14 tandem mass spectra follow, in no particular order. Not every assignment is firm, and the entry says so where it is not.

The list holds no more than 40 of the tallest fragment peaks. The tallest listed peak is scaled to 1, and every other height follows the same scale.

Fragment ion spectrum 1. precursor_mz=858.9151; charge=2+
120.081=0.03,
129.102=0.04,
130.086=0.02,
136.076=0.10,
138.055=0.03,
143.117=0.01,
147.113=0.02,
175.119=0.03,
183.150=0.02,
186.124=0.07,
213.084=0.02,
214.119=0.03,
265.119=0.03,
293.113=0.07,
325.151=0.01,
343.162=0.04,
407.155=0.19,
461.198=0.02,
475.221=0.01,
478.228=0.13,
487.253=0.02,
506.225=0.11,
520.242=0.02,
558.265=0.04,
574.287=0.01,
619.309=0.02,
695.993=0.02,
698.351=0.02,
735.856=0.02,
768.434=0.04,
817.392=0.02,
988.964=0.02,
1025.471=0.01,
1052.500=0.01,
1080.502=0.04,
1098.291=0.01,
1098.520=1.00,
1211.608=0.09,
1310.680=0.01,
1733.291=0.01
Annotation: -
Suggested sequence: unidentified
Observed mass: 1715.816 Da

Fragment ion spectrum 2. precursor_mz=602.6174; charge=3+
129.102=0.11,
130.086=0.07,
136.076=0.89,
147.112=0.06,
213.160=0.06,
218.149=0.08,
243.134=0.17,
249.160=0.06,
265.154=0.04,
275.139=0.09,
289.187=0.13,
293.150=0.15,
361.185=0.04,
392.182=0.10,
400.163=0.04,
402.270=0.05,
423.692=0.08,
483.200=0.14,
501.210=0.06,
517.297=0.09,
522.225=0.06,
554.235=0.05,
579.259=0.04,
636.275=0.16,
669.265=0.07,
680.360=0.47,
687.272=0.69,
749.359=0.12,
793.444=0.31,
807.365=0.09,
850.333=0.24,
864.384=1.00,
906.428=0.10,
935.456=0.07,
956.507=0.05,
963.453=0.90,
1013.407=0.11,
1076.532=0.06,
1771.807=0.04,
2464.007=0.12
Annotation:
| m/z | ion |
|---|---|
| 147.112 | y1 +K |
| 218.149 | y2 +A |
| 289.187 | y3 +A |
| 402.270 | y4 +I |
| 517.297 | y5 +D |
| 680.360 | y6 +Y |
| 793.444 | y7 +L |
| 956.507 | y8 +Y |
| 400.163 | b3 +[+27.9949]-HSF |
| 501.210 | b4 +T |
| 687.272 | b6 +AD |
| 850.333 | b7 +Y |
| 1013.407 | b8 +Y |
| 129.102 | y1-H2O |
| 130.086 | y1-NH3 |
| 483.200 | b4-H2O |
| 554.235 | b5-H2O |
| 669.265 | b6-H2O |
| 636.275 | b10-H2O++ |
| 392.182 | internal LYD |
| 136.076 | Y immonium |
Suggested sequence: [+27.9949]-HSFTADYYLYDIAAK, 65%; else HS[+27.9949]FTADYYLYDIAAK, 20%
Protein's organism: Flavobacterium johnsoniae
Observed mass: 1804.830 Da

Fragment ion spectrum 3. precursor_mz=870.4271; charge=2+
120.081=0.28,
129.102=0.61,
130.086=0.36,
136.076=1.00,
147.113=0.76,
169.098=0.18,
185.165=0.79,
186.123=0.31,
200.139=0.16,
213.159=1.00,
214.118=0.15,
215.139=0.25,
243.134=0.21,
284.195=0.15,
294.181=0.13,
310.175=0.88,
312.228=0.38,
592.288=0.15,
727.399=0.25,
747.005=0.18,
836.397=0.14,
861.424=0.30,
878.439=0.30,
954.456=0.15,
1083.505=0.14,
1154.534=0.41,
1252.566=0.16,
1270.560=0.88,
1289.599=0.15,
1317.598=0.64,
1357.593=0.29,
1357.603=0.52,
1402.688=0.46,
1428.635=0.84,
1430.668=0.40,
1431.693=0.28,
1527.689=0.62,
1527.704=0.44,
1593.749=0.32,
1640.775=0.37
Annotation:
| m/z | ion |
|---|---|
| 147.113 | y1 +K |
| 310.175 | y2 +Y |
| 1270.560 | y10 |
| 1357.593 | y11 +S |
| 1428.635 | y12 +A |
| 1527.704 | y13 +V |
| 1640.775 | y14 +L |
| 213.159 | b2 +VL |
| 312.228 | b3 +V |
| 954.456 | b9 |
| 1083.505 | b10 +E |
| 1154.534 | b11 +A |
| 1317.598 | b12 +Y |
| 1430.668 | b13 +L |
| 1593.749 | b14 +Y |
| 129.102 | y1-H2O |
| 130.086 | y1-NH3 |
| 1252.566 | y10-H2O |
| 185.165 | a2 |
| 1289.599 | a12 |
| 1402.688 | a13 |
| 861.424 | prec-H2O++ |
| 284.195 | internal LVA |
| 136.076 | Y immonium |
Suggested sequence: VLVASPSYDEAYLYK and a sodium ion in place of a proton (+21.982 Da), position not fixed by the fragments, 90%
Protein's organism: Flavobacterium johnsoniae
Observed mass: 1738.840 Da

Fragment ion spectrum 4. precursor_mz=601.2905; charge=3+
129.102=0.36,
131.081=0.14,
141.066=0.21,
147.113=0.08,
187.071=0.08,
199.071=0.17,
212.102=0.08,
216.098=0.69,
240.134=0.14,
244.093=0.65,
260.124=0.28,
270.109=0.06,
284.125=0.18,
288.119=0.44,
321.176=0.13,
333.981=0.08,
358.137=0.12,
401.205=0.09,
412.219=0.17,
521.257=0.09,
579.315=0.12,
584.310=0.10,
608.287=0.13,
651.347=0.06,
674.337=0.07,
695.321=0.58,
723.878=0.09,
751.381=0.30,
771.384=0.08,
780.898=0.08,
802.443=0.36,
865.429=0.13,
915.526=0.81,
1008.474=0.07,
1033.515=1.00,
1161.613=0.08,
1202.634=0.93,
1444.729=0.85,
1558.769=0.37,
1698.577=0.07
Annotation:
| m/z | ion |
|---|---|
| 147.113 | y1 +K |
| 321.176 | y3 +SS |
| 521.257 | y5 +AE |
| 608.287 | y6 +S |
| 695.321 | y7 +S |
| 865.429 | y9 +AV |
| 1033.515 | y11 +PA |
| 1161.613 | y12 +K |
| 674.337 | y14++ +GE |
| 1444.729 | y15 +P |
| 1558.769 | y16 +N |
| 244.093 | b2 +[+57.0215]-GE |
| 358.137 | b3 +N |
| 1008.474 | b10 |
| 129.102 | y1-H2O |
| 771.384 | y16-NH3++ |
| 216.098 | a2 |
| 187.071 | internal GE |
| 212.102 | internal NP |
| 240.134 | internal PAA |
| 270.109 | internal SAE-H2O |
| 284.125 | internal PGE |
| 288.119 | internal SAE |
| 412.219 | internal PGEK |
Suggested sequence: [+57.0215]-GENPGEKPAAVSSAESSK, 45%; else GE[+57.0215]NPGEKPAAVSSAESSK, 20%
Observed mass: 1800.850 Da

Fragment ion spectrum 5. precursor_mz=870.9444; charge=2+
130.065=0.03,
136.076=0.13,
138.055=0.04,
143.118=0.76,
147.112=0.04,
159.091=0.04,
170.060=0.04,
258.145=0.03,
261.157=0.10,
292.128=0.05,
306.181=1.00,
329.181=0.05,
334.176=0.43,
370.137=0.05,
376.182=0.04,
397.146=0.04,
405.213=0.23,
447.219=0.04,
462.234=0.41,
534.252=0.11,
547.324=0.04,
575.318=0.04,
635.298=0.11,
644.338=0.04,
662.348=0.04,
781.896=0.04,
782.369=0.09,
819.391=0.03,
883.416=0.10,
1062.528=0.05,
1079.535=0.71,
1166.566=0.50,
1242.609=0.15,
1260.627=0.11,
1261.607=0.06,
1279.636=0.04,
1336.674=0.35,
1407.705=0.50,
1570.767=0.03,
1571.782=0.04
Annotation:
| m/z | ion |
|---|---|
| 147.112 | y1 +K |
| 261.157 | y2 +N |
| 376.182 | y3 +D |
| 447.219 | y4 +A |
| 534.252 | y5 +S |
| 635.298 | y6 +T |
| 782.369 | y7 +F |
| 883.416 | y8 +T |
| 1079.535 | y10 +PV |
| 1166.566 | y11 +S |
| 1336.674 | y13 +GL |
| 1407.705 | y14 +A |
| 1570.767 | y15 +Y |
| 334.176 | b2 +[+57.0215]-LY |
| 405.213 | b3 +A |
| 462.234 | b4 +G |
| 575.318 | b5 +L |
| 662.348 | b6 +S |
| 644.338 | b6-H2O |
| 143.118 | a1 |
| 306.181 | a2 |
| 547.324 | a5 |
| 258.145 | internal GLS |
| 292.128 | internal YAG |
| 329.181 | internal AGLS |
| 136.076 | Y immonium |
| 1571.782 | y15 M+1 |
Suggested sequence: [+57.0215]-LYAGLSPVTFTSADNK, 85%
Modified residues: carbamidomethylation on the N-terminus
Molecular formula: C78H121N19O26
Precursor error: +0.7 ppm
Bonds covered: 14 of 15
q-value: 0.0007
Protein's organism: Flavobacterium johnsoniae
Observed mass: 1739.874 Da

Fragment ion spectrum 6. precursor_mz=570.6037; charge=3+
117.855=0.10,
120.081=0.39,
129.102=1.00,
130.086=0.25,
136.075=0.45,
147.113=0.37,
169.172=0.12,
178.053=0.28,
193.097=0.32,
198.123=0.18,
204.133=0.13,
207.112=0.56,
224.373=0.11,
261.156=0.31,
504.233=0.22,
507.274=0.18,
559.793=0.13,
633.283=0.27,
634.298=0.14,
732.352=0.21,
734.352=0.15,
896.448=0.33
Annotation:
| m/z | ion |
|---|---|
| 147.113 | y1 +K |
| 204.133 | y2 +G |
| 633.283 | y5 +ENE[+57.0215] |
| 732.352 | y6 +V |
| 129.102 | y1-H2O |
| 130.086 | y1-NH3 |
| 207.112 | a2 |
| 120.081 | F immonium |
Suggested sequence: SFKETQEQVENE[+57.0215]GK, 30%; else SFKETQEQVE[+57.0215]NEGK, 5%
Observed mass: 1708.789 Da

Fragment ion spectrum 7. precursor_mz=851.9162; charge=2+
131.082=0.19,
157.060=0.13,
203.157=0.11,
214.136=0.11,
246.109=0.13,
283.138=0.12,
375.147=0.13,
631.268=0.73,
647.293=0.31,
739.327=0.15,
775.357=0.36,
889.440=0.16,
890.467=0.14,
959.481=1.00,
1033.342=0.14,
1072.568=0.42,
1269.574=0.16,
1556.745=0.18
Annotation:
| m/z | ion |
|---|---|
| 647.293 | y6 |
| 775.357 | y7 +Q |
| 959.481 | y9 +AI |
| 1072.568 | y10 +I |
| 246.109 | b2 +[+57.0215]-TS |
| 375.147 | b3 +E |
| 631.268 | b6 +ANA |
| 1556.745 | b15 |
| 131.082 | a1 |
Suggested sequence: [+57.0215]-TSEANAIAIQGENEAK, 35%
Observed mass: 1701.818 Da

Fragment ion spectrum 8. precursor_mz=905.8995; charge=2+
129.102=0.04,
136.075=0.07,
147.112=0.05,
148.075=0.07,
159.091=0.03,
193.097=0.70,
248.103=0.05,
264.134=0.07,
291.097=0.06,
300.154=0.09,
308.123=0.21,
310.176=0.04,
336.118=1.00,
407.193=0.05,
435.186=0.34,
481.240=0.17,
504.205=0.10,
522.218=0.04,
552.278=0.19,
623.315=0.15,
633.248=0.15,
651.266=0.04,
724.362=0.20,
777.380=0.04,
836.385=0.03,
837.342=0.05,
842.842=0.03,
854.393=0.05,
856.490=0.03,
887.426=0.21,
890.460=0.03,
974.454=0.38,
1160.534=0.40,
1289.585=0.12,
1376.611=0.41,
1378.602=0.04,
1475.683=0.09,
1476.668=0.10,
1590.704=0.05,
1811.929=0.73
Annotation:
| m/z | ion |
|---|---|
| 147.112 | y1 +K |
| 310.176 | y2 +Y |
| 481.240 | y4 +GN |
| 552.278 | y5 +A |
| 623.315 | y6 +A |
| 724.362 | y7 +T |
| 887.426 | y8 +Y |
| 974.454 | y9 +S |
| 1160.534 | y10 +W |
| 1289.585 | y11 +E |
| 1376.611 | y12 +S |
| 1475.683 | y13 +V |
| 1590.704 | y14 +D |
| 336.118 | b2 +[+57.0215]-YD |
| 435.186 | b3 +V |
| 522.218 | b4 +S |
| 651.266 | b5 +E |
| 837.342 | b6 +W |
| 129.102 | y1-H2O |
| 504.205 | b4-H2O |
| 633.248 | b5-H2O |
| 193.097 | a1 |
| 308.123 | a2 |
| 407.193 | a3 |
| 136.075 | Y immonium |
| 159.091 | W immonium |
Suggested sequence: [+57.0215]-YDVSEWSYTAAGNYK, 75%; else YD[+57.0215]VSEWSYTAAGNYK, 10%
Observed mass: 1809.784 Da

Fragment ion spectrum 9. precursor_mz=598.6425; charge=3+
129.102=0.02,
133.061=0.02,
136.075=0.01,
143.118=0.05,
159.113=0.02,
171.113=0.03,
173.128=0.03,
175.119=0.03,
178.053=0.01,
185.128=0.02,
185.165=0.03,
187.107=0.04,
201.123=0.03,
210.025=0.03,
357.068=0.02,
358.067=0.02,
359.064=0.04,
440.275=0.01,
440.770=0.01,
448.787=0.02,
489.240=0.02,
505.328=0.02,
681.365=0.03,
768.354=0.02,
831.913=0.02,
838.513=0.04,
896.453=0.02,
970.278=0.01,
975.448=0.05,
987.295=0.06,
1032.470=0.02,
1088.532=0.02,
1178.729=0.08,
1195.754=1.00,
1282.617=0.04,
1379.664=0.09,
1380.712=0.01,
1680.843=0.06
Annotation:
| m/z | ion |
|---|---|
| 175.119 | y1 +R |
| 489.240 | y4 +AQD |
| 975.448 | y10 |
| 1088.532 | y11 +I |
| 1282.617 | y12 +H[+57.0215] |
| 1379.664 | y13 +P |
| 1680.843 | y16 +SLT |
| 201.123 | b2 +IS |
| 831.913 | y16-H2O++ |
| 173.128 | a2 |
Suggested sequence: ISLTPH[+57.0215]IGAATGEAQDR, 55%; else ISLTPHIGAATGE[+57.0215]AQDR, 15%
Observed mass: 1792.906 Da

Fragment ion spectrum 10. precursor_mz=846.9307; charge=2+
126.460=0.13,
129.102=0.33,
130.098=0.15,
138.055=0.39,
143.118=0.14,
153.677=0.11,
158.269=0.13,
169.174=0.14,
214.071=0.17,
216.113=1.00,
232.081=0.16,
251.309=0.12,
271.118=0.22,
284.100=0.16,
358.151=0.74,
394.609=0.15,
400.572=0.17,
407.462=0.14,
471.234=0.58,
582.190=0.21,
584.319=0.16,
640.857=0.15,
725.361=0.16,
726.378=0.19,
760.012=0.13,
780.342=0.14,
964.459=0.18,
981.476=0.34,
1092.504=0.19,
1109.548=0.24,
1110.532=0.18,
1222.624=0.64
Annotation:
| m/z | ion |
|---|---|
| 725.361 | y7 |
| 981.476 | y9 +QQ |
| 1109.548 | y10 +Q |
| 1222.624 | y11 +L |
| 358.151 | b2 +[+57.0215]-WN |
| 471.234 | b3 +L |
| 584.319 | b4 +L |
| 129.102 | y1-H2O |
| 964.459 | y9-NH3 |
| 1092.504 | y10-NH3 |
| 216.113 | a1 |
Suggested sequence: [+57.0215]-WNLLQQQTTTTSSK, 40%
Observed mass: 1691.847 Da

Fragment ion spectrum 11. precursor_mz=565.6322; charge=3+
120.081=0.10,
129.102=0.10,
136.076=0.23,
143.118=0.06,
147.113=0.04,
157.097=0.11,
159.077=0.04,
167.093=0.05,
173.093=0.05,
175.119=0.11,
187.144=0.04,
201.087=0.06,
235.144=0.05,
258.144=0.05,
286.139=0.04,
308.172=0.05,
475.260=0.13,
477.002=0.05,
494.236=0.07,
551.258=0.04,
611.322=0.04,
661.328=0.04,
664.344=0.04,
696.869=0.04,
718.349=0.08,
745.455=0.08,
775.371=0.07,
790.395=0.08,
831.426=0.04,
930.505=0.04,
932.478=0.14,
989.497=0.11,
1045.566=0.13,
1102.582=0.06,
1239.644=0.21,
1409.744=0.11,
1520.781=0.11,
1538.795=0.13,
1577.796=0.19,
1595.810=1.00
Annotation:
| m/z | ion |
|---|---|
| 175.119 | y1 +R |
| 475.260 | y4 +NSV |
| 718.349 | y6 +NE |
| 831.426 | y7 +L |
| 932.478 | y8 +T |
| 1045.566 | y9 +L |
| 1239.644 | y10 +H[+57.0215] |
| 1409.744 | y12 +GI |
| 1538.795 | y13 +E |
| 1595.810 | y14 +G |
| 157.097 | b2 +VG |
| 286.139 | b3 +E |
| 1520.781 | b14 |
| 611.322 | y10-H2O++ |
| 696.869 | y12-NH3++ |
| 1577.796 | y14-H2O |
| 129.102 | a2 |
| 258.144 | a3 |
| 308.172 | internal IH[+57.0215] |
| 494.236 | internal EGIH[+57.0215] |
Suggested sequence: VGEGIH[+57.0215]LTLNENSVR, 60%; else VGEGIHLTLNE[+57.0215]NSVR, 10%
Observed mass: 1693.875 Da

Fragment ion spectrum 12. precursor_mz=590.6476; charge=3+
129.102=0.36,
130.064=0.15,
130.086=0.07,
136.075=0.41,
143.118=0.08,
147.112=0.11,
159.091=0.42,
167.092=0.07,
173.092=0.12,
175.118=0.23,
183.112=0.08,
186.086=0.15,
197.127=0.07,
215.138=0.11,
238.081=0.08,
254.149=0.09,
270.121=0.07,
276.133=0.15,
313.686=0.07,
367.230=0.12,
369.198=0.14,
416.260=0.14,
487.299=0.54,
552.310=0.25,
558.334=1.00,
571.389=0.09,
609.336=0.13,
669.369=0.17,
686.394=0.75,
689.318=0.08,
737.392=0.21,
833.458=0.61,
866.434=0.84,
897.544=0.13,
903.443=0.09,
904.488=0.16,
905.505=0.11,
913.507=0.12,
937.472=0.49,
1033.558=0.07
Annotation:
| m/z | ion |
|---|---|
| 175.118 | y1 +R |
| 416.260 | y3 +QL |
| 487.299 | y4 +A |
| 558.334 | y5 +A |
| 686.394 | y6 +Q |
| 833.458 | y7 +F |
| 904.488 | y8 +A |
| 254.149 | b2 +[+57.0215]-VP |
| 367.230 | b3 +I |
| 552.310 | b5 +GQ |
| 609.336 | b6 +G |
| 737.392 | b7 +Q |
| 866.434 | b8 +E |
| 937.472 | b9 +A |
| 669.369 | y6-NH3 |
| 129.102 | a1 |
| 186.086 | internal GQ |
| 276.133 | internal FQ |
Suggested sequence: [+57.0215]-VPIGQGQEAFQAAQLR, 70%
Observed mass: 1768.921 Da

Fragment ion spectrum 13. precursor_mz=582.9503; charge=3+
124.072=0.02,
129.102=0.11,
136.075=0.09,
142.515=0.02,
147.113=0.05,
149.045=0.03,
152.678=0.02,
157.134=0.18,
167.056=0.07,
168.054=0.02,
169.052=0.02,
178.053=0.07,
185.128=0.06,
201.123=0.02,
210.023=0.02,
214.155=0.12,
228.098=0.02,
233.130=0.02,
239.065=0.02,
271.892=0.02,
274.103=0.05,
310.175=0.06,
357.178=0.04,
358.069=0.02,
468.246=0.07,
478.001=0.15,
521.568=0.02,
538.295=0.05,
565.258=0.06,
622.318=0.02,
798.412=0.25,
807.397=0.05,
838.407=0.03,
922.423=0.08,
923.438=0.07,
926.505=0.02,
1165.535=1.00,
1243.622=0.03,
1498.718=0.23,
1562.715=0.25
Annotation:
| m/z | ion |
|---|---|
| 538.295 | y4 |
| 798.412 | y6 +PY |
| 926.505 | y7 +K |
| 1243.622 | y10 +STE |
| 622.318 | y10++ |
| 1562.715 | y12 +D[+57.0215]M[+15.9949] |
| 838.407 | y13++ +L |
| 185.128 | b2 +AL |
| 357.178 | b3 +D[+57.0215] |
| 1498.718 | y12-CH4SO |
| 157.134 | a2 |
| 136.075 | Y immonium |
Suggested sequence: ALD[+57.0215]M[+15.9949]STEKPYYVTR, 75%
Observed mass: 1745.829 Da

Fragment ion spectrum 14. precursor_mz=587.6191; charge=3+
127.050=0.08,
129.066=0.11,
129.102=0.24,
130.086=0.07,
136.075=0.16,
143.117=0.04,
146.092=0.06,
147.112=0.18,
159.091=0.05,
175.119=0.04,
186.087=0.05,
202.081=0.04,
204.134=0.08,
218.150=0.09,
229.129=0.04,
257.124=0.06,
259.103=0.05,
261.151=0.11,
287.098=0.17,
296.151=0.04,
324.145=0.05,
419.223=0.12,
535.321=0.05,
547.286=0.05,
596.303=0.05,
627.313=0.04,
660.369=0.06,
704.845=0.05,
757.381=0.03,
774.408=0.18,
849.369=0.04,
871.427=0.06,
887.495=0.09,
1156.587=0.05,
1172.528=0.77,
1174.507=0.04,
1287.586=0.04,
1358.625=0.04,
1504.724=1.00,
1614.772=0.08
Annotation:
| m/z | ion |
|---|---|
| 147.112 | y1 +K |
| 218.150 | y2 +A |
| 596.303 | y9++ |
| 1504.724 | y12 +PTD |
| 129.066 | b2 +AG |
| 257.124 | b3 +Q |
| 129.102 | y1-H2O |
| 130.086 | y1-NH3 |
| 1614.772 | y13-H2O |
| 229.129 | a3 |
| 136.075 | Y immonium |
Suggested sequence: AGQPTDERPE[+57.0215]EYLAK, 10%; else AGQPTDERPEE[+57.0215]YLAK, 10%; else AGQPTDE[+57.0215]RPEEYLAK, 10%
Observed mass: 1759.835 Da

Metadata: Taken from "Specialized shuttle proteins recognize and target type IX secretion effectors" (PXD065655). Species sampled: Flavobacterium johnsoniae. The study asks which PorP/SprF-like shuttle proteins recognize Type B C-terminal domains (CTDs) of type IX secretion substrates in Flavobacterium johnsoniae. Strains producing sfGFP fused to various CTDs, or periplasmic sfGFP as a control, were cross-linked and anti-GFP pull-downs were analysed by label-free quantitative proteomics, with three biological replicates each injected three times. The digest was prepared with trypsin. Spectra from Q Exactive Plus. The peak lists were processed by MaxQuant, which moves fragments of known charge to their 1+ m/z.